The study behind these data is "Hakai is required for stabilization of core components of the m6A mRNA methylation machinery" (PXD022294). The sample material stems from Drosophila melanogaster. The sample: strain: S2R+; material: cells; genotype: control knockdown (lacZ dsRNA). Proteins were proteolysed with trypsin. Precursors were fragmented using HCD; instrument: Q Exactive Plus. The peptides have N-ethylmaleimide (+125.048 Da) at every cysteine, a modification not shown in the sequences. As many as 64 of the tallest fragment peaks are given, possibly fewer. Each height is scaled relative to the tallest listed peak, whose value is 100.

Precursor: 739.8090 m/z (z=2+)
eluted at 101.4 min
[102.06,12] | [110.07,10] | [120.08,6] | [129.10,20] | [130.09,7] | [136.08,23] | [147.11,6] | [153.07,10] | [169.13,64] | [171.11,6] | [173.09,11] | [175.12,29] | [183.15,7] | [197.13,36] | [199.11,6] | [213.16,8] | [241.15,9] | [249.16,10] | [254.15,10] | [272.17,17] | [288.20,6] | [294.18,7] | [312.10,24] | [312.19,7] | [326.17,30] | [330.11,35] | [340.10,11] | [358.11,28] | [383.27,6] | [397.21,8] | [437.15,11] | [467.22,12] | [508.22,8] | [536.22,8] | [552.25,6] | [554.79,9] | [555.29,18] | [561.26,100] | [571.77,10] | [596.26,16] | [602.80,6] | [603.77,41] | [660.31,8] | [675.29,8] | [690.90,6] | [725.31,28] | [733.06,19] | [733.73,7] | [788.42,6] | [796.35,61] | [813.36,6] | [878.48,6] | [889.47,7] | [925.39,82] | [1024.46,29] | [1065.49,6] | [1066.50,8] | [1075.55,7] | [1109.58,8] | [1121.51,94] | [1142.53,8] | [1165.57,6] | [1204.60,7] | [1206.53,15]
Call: ECPVEAEEYER
Confidence: 0.99
Modifications: only the fixed ones | Molecular formula: C62H91N15O25S | Explained intensity: 64% | Cleavages seen: 9 of 10 | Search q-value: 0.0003 | Neutral mass: 1477.603 Da
Peak identities: 561.26 y9++; 1121.51 y9; 925.39 y7; 169.13 internal-PV-CO; 796.35 y6; 197.13 internal-PV; 330.11 a2; 326.17 internal-PVE; 175.12 y1; 1024.46 y8; 725.31 y5; 358.11 b2; 136.08 imm(Y); 596.26 y4; 467.22 y3; 102.06 a1; 437.15 b3-H2O; 340.10 b2-H2O; 536.22 b4-H2O; 675.29 y10++; 397.21 internal-PVEA; 552.25 y9-H2O++